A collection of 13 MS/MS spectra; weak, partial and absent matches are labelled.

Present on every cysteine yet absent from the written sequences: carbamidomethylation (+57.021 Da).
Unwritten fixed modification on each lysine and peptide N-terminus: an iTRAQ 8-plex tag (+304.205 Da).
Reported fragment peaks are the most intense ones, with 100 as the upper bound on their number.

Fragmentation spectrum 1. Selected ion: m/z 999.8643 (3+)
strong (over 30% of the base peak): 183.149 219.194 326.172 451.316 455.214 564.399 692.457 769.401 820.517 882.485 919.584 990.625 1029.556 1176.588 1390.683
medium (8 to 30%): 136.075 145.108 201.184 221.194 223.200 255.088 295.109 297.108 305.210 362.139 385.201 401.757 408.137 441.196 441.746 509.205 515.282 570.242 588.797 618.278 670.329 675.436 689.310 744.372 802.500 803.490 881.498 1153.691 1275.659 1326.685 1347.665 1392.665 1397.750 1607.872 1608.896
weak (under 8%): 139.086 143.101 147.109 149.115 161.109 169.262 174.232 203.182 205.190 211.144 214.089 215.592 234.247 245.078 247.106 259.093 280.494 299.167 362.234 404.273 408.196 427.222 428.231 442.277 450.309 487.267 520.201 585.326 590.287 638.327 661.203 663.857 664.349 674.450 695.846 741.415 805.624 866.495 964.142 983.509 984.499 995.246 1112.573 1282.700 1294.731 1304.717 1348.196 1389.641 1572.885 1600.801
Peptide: GYEVLFM[+31.9898]VDPIDEYAVQQLK (0.90)
Chemical formula: C123[13C]14H213N29[15N]2O41S
Matched intensity: 48%
Source protein: Heat shock protein 90 (Q5DK78)
Species: Phaeodactylum tricornutum
Peak identities:
451.316	y1
564.399	y2
692.457	y3
820.517	y4
919.584	y5
990.625	y6
1153.691	y7
1397.750	y9
1607.872	y11
362.234	b1
866.495	b5
1176.588	b7
1275.659	b8
1390.683	b9
1600.801	b11
674.450	y3-18
675.436	y3-17
803.490	y4-17
984.499	y14-17^2
326.172	DPI internal
408.137	DEY internal
441.196	DPID internal
455.214	PIDE internal
618.278	PIDEY internal
689.310	PIDEYA internal
136.075	Imm-Y
305.210	intact tag

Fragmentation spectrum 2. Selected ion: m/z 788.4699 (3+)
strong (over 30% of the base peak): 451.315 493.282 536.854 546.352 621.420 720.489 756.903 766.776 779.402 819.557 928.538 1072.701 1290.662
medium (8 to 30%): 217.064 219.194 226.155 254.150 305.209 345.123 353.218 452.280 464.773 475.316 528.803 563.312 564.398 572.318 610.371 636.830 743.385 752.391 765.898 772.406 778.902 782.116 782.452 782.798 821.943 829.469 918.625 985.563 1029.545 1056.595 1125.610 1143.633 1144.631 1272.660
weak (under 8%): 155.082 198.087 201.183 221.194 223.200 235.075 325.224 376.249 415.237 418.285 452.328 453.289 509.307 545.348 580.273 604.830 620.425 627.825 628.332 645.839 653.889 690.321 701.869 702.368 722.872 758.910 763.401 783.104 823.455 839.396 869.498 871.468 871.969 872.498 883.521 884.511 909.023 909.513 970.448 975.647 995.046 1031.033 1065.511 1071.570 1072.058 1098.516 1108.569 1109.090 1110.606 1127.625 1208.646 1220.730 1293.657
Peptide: AVAPGQ[+0.9840]VGASM[+15.9949]PGVVVGLK at M+1 (0.90)
Chemical formula: C91[13C]14H180N26[15N]2O30S
Matched intensity: 57%
Source protein: pyruvate carboxylase (PYC2, B7GA98)
Species: Phaeodactylum tricornutum
Peak identities:
451.315	y1
564.398	y2
621.420	y3
720.489	y4
819.557	y5
918.625	y6
975.647	y7
1072.701	y8
536.854	y8^2
610.371	y9^2
653.889	y10^2
376.249	b1
475.316	b2
546.352	b3
829.469	b6
928.538	b7
985.563	b8
1056.595	b9
1143.633	b10
1290.662	b11
823.455	y14-17^2
1125.610	b10-18
1272.660	b11-18
782.116	p-18^3
782.452	p-17^3
155.082	PG internal
217.064	SM[+15.9949]-18 internal
235.075	SM[+15.9949] internal
254.150	PGV internal
353.218	PGVV internal
509.307	PGVVVG internal
305.209	intact tag
1144.631	b10 M+1

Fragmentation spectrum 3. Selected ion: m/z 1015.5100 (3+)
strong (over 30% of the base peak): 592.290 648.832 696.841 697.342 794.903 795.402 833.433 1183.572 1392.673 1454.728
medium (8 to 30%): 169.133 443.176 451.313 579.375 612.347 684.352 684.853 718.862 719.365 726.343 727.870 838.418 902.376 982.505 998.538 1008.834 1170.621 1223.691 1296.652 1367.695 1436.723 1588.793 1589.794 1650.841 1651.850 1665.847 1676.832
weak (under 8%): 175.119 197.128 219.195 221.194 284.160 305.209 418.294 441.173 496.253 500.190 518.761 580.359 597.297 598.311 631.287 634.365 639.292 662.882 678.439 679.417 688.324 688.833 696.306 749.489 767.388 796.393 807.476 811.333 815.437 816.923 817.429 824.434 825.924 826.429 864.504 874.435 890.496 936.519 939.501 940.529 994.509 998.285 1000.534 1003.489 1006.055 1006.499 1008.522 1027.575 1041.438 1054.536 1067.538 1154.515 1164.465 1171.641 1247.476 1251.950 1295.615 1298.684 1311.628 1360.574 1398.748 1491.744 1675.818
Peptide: LTDGFTDELASPVPNNDILETSYAR at M+2 (0.99)
Chemical formula: C126[13C]7H208N33[15N]O47
Matched intensity: 56%
Source protein: SUF system FeS cluster assembly SufBD core domain-containing protein (PTTT1_LOCUS32182, A0A8J9X561)
Species: Phaeodactylum tricornutum
Peak identities:
175.119	y1
496.253	y4
597.297	y5
726.343	y6
1067.538	y9
1295.615	y11
1392.673	y12
696.841	y12^2
1491.744	y13
1588.793	y14
794.903	y14^2
1675.818	y15
838.418	y15^2
418.294	b1
634.365	b3
939.501	b6
1054.536	b7
1183.572	b8
1296.652	b9
1367.695	b10
1454.728	b11
1650.841	b13
688.324	y12-17^2
1436.723	b11-18
1008.834	p-18^3
284.160	SPV internal
441.173	PNND internal
697.342	y12^2 M+1
795.402	y14^2 M+1
1589.794	y14 M+1
1651.850	b13 M+1
1676.832	y15 M+1

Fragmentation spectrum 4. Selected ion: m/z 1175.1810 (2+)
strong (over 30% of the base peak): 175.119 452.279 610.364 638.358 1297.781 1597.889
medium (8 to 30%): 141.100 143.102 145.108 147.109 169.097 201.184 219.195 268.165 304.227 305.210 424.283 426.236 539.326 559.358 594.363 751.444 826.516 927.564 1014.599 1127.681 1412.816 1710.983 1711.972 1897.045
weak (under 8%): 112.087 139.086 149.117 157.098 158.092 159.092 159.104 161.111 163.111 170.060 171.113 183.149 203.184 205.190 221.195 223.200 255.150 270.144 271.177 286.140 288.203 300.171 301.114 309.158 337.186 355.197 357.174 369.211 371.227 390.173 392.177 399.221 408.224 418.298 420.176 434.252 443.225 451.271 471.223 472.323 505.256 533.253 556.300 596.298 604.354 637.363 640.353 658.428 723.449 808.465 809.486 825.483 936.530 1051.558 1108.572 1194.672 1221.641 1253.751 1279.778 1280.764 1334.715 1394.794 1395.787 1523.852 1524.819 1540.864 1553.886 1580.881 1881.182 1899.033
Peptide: FWIGQDGLLSTPAVSAIIR at M+1 (0.99)
Chemical formula: C102[13C]7H174N27[15N]O29
Matched intensity: 72%
Source protein: UDP-Glucose-Pyrophosphorylase/Phosphoglucomutase (UGP/PGM, B7GE51)
Species: Phaeodactylum tricornutum
Peak identities:
175.119	y1
288.203	y2
472.323	y4
559.358	y5
658.428	y6
826.516	y8
927.564	y9
1014.599	y10
1127.681	y11
1297.781	y13
1412.816	y14
1540.864	y15
1597.889	y16
1710.983	y17
1897.045	y18
452.279	b1
638.358	b2
751.444	b3
808.465	b4
936.530	b5
1051.558	b6
1108.572	b7
1221.641	b8
1334.715	b9
158.092	y1-17
271.177	y2-17
809.486	y8-17
1279.778	y13-18
1280.764	y13-17
1394.794	y14-18
1395.787	y14-17
1523.852	y15-17
1580.881	y16-17
424.283	a1
610.364	a2
723.449	a3
169.097	PA internal
171.113	IG internal
268.165	PAV internal
270.144	TPA internal
286.140	DGL internal
300.171	WI internal
301.114	GQD internal
355.197	PAVS internal
357.174	STPA internal
369.211	TPAV internal
371.227	GLLS internal
399.221	DGLL internal
426.236	PAVSA internal
112.087	Imm-R-17
159.092	Imm-W
305.210	intact tag
1711.972	y17 M+1

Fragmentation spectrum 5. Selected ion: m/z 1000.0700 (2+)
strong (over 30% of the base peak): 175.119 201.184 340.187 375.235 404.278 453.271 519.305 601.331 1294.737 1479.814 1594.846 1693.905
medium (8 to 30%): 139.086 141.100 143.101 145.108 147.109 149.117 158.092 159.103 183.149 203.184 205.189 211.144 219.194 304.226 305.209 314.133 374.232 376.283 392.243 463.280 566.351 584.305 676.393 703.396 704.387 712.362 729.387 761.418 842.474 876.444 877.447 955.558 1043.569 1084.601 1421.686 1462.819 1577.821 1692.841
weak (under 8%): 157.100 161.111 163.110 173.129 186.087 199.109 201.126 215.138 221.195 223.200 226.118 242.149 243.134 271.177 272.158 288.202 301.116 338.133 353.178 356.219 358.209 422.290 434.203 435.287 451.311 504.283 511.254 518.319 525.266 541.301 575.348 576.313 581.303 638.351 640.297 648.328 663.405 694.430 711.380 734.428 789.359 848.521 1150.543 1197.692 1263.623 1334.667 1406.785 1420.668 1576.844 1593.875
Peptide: VN[+0.9840]GQPIELIQPESLR at M+1 (0.90)
Chemical formula: C81[13C]7H148N23[15N]O28
Matched intensity: 62%
Source protein: 40S ribosomal protein S16 (PHATRDRAFT_17519, B7FPK3)
Species: Phaeodactylum tricornutum
Peak identities:
175.119	y1
288.202	y2
375.235	y3
504.283	y4
601.331	y5
729.387	y6
842.474	y7
955.558	y8
1084.601	y9
1197.692	y10
1294.737	y11
1479.814	y13
1594.846	y14
404.278	b1
519.305	b2
704.387	b4
1043.569	b7
158.092	y1-17
271.177	y2-17
358.209	y3-17
584.305	y5-17
711.380	y6-18
712.362	y6-17
1576.844	y14-18
1577.821	y14-17
1693.905	b13-17
376.283	a1
676.393	a4
183.149	PI-28 internal
186.087	GQ internal
211.144	PI internal
215.138	IE-28 internal
226.118	QP internal
242.149	IQ internal
243.134	IE internal
301.116	N[+0.9840]GQ internal
314.133	PES internal
340.187	PIE internal
356.219	IEL internal
453.271	PIEL internal
566.351	PIELI internal

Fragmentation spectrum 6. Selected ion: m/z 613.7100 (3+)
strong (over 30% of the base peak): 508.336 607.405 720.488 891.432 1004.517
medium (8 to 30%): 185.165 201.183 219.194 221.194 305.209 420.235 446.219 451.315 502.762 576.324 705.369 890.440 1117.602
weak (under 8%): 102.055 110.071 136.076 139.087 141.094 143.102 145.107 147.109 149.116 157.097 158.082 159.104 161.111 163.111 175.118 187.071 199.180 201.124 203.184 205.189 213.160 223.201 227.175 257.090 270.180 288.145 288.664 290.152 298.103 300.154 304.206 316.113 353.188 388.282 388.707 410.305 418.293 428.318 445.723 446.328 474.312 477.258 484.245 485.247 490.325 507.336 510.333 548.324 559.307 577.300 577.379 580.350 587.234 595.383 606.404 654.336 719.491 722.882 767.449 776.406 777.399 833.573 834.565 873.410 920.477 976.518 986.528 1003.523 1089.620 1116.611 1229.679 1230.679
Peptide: N[+0.9840]GVEADLILVGK at M+2 (0.90)
Chemical formula: C68[13C]14H141N19[15N]2O25
Matched intensity: 71%
Source protein: ATP synthase gamma chain, chloroplastic (ATPC, Q41075)
Species: Phaeodactylum tricornutum
Peak identities:
451.315	y1
508.336	y2
607.405	y3
304.206	y3^2
720.488	y4
833.573	y5
420.235	b1
477.258	b2
576.324	b3
705.369	b4
776.406	b5
891.432	b6
1004.517	b7
1117.602	b8
1230.679	b9
490.325	y2-18
976.518	a7
157.097	GV internal
185.165	LV-28 internal
187.071	AD internal
199.180	LI-28 internal
213.160	LV internal
227.175	LI internal
270.180	LVG internal
298.103	EAD-18 internal
300.154	VEA internal
316.113	EAD internal
102.055	Imm-E
305.209	intact tag

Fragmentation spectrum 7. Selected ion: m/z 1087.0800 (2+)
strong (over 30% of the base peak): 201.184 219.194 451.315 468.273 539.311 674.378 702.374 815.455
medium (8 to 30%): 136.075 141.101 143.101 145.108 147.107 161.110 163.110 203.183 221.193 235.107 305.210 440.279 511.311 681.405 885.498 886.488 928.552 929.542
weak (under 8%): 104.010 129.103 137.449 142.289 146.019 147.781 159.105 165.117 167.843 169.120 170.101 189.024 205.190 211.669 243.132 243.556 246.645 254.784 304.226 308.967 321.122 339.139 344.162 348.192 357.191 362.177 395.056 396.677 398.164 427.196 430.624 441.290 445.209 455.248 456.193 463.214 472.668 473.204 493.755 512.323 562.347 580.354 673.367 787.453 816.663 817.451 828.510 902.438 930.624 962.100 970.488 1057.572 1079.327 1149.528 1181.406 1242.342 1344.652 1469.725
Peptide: YAYIIENDGFTEK at M+2 (0.75) / YAYIIEN[+0.9840]DGFTEK at M+1 (0.25)
Source protein: Iron starvation induced protein (ISIP2A, B7FYL2)
Species: Phaeodactylum tricornutum
Peak identities for the leading candidate:
451.315	y1
580.354	y2
681.405	y3
885.498	y5
468.273	b1
539.311	b2
702.374	b3
815.455	b4
1057.572	b6
562.347	y2-18
440.279	a1
511.311	a2
674.378	a3
235.107	AY internal
243.132	IE internal
348.192	AYI internal
136.075	Imm-Y
305.210	intact tag

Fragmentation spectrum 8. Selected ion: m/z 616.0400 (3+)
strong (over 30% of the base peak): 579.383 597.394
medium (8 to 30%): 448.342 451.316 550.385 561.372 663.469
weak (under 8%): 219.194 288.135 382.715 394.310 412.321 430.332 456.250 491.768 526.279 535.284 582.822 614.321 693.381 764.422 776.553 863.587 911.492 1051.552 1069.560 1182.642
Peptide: SGPFAFASLLVK at M+1 (0.99)
Chemical formula: C74[13C]14H141N19[15N]2O21
Matched intensity: 20%
Source protein: Phosphoinositide phospholipase C (PTTT1_LOCUS16606, A0A8J9STL4)
Species: Phaeodactylum tricornutum
Peak identities:
451.316	y1
550.385	y2
663.469	y3
776.553	y4
863.587	y5
693.381	b4
764.422	b5
911.492	b6
1069.560	b8
1182.642	b9
1051.552	b8-18

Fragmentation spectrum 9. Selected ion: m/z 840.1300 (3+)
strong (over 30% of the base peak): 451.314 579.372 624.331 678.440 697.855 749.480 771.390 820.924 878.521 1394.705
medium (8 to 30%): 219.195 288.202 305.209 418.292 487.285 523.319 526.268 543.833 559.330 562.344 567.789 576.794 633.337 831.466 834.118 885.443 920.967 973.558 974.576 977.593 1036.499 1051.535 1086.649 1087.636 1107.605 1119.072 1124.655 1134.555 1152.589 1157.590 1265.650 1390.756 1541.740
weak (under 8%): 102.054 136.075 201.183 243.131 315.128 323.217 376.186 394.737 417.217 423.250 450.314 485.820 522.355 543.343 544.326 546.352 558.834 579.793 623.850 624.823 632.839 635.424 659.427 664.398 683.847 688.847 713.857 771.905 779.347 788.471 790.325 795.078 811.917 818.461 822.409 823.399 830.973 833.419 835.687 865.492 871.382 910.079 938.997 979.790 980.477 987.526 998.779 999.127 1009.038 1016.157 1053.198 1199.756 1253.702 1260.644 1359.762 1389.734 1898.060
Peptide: VANEDFATLQ[+0.9840]FVEAVQK (0.90)
Chemical formula: C100[13C]14H180N26[15N]2O35
Matched intensity: 33%
Source protein: TNase-like domain-containing protein (PHATRDRAFT_50440, B7GE46)
Species: Phaeodactylum tricornutum
Peak identities:
451.314	y1
579.372	y2
678.440	y3
749.480	y4
878.521	y5
977.593	y6
1124.655	y7
1253.702	y8
833.419	b5
1051.535	b7
1152.589	b8
1265.650	b9
1394.705	b10
562.344	y2-17
1134.555	b8-18
834.118	p-18^3
315.128	ANE internal
376.186	Q[+0.9840]FV internal
102.054	Imm-E
305.209	intact tag

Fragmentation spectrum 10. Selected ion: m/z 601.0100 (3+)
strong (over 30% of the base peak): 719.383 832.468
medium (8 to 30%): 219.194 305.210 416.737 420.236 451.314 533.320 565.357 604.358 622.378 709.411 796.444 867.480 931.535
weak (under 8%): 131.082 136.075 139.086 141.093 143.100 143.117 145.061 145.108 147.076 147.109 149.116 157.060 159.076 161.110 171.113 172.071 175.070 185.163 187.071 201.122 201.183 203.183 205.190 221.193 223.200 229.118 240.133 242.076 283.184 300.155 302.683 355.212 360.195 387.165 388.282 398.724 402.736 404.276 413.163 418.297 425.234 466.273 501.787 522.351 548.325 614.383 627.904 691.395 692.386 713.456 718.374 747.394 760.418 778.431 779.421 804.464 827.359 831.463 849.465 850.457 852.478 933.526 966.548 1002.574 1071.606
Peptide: DIADIVASSGNK at M+3 (0.99)
Chemical formula: C63[13C]14H132N20[15N]2O26
Matched intensity: 79%
Source protein: Prohibitin (PHATRDRAFT_12799, B7G0J8)
Species: Phaeodactylum tricornutum
Peak identities:
451.314	y1
565.357	y2
283.184	y2^2
622.378	y3
709.411	y4
355.212	y4^2
796.444	y5
398.724	y5^2
867.480	y6
966.548	y7
420.236	b1
533.320	b2
604.358	b3
719.383	b4
832.468	b5
931.535	b6
1002.574	b7
548.325	y2-17
691.395	y4-18
692.386	y4-17
778.431	y5-18
779.421	y5-17
849.465	y6-18
850.457	y6-17
425.234	y6-18^2
1071.606	b8-18
131.082	AS-28 internal
143.117	VA-28 internal
145.061	SG internal
147.076	SS-28 internal
157.060	SS-18 internal
159.076	AS internal
171.113	VA internal
172.071	GN internal
175.070	SS internal
187.071	AD internal
201.122	DI-28 internal
229.118	DI internal
300.155	IAD internal
305.210	intact tag

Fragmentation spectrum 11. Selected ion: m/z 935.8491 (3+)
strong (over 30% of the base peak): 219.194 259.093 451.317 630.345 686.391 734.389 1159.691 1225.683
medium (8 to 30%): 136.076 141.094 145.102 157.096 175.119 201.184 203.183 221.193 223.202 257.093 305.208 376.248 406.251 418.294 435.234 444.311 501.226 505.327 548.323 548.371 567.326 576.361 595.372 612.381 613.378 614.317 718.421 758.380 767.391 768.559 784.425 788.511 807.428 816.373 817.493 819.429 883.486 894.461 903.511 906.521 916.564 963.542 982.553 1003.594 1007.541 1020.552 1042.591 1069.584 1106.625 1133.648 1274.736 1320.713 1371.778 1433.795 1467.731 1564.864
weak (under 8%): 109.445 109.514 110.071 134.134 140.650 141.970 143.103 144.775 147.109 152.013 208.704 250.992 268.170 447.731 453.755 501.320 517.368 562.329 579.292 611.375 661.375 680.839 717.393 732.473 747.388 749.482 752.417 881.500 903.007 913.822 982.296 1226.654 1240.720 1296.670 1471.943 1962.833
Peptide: AAGADGFIVVDLPPEEGIALNK at M+1 (0.90)
Chemical formula: C113[13C]14H206N30[15N]2O38
Matched intensity: 16%
Source protein: Tryptophan synthase (PHATRDRAFT_41702, B7FQI2)
Species: Phaeodactylum tricornutum
Peak identities:
451.317	y1
749.482	y4
1274.736	y9
1371.778	y10
686.391	y10^2
376.248	b1
747.388	b6
894.461	b7
1007.541	b8
1106.625	b9
1320.713	b11
1433.795	b12

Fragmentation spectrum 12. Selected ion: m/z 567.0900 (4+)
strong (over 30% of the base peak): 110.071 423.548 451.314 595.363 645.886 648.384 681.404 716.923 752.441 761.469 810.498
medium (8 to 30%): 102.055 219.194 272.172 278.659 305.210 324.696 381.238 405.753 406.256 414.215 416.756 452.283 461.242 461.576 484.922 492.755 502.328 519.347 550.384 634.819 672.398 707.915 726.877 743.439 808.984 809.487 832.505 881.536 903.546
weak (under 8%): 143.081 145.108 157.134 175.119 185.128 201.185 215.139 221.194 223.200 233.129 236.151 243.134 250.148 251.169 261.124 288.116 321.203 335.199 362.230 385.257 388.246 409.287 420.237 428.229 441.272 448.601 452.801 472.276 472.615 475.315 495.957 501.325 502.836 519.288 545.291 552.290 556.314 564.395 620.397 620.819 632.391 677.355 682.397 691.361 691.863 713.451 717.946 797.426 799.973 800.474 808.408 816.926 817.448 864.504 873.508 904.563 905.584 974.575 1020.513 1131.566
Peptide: TIEIAAATGEVSKIPR at M+1 (0.99)
Chemical formula: C86[13C]14H174N26[15N]2O30
Matched intensity: 55%
Source protein: AAA+ ATPase domain-containing protein (PTTT1_LOCUS62, A0A8J9X0E9)
Species: Phaeodactylum tricornutum
Peak identities:
175.119	y1
272.172	y2
385.257	y3
409.287	y4^2
452.801	y5^2
502.328	y6^2
595.363	y8^2
645.886	y9^2
681.404	y10^2
716.923	y11^2
752.441	y12^2
808.984	y13^2
873.508	y14^2
406.256	b1
519.347	b2
648.384	b3
761.469	b4
832.505	b5
903.546	b6
974.575	b7
672.398	y10-18^2
707.915	y11-18^2
743.439	y12-18^2
799.973	y13-18^2
800.474	y13-17^2
864.504	y14-18^2
501.325	b2-18
620.397	a3
143.081	AA internal
157.134	IA-28 internal
185.128	IA internal
215.139	IE-28 internal
243.134	IE internal
288.116	TGE internal
102.055	Imm-E
305.210	intact tag
809.487	y13^2 M+1

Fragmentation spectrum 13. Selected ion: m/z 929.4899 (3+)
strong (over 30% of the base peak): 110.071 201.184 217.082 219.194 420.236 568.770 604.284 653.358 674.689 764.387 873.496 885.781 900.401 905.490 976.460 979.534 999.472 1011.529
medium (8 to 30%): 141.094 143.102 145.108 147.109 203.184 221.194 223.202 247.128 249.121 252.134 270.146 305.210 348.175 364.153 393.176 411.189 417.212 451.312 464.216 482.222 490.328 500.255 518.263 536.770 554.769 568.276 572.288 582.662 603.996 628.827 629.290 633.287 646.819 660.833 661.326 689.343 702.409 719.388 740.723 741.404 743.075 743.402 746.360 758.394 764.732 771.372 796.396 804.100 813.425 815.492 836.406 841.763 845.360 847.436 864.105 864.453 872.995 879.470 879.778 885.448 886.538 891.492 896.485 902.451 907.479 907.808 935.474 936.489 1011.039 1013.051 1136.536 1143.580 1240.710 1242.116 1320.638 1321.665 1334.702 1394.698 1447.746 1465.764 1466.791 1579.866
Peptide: DM[+15.9949]GFEVHAIGKPDPTAFTDL at M+1 (0.99)
Chemical formula: C111[13C]14H193N29[15N]2O38S
Matched intensity: 50%
Source protein: UDP-glucose 6-dehydrogenase (PTTT1_LOCUS43523, A0A8J9SGH1)
Species: Phaeodactylum tricornutum
Peak identities:
247.128	y2
348.175	y3
764.387	y7
976.460	y9
1465.764	y11
420.236	b1
771.372	b4
900.401	b5
999.472	b6
1136.536	b7
568.770	b7^2
604.284	b8^2
1320.638	b9
660.833	b9^2
689.343	b10^2
905.490	b11^2
1011.529	b13^2
746.360	y7-18
1447.746	y11-18
836.406	b5-64
935.474	b6-64
896.485	b11-18^2
907.808	p-64^3
252.134	PTA-18 internal
270.146	PTA internal
411.189	PDPT internal
417.212	PTAF internal
482.222	PDPTA internal
518.263	PTAFT internal
629.290	PDPTAF internal
633.287	PTAFTD internal
702.409	GKPD internal
110.071	Imm-H
305.210	intact tag

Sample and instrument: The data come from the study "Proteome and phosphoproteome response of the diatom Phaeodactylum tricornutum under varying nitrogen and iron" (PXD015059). Organism(s): Phaeodactylum tricornutum. Digestion: trypsin. Acquisition was done on LTQ Orbitrap Velos.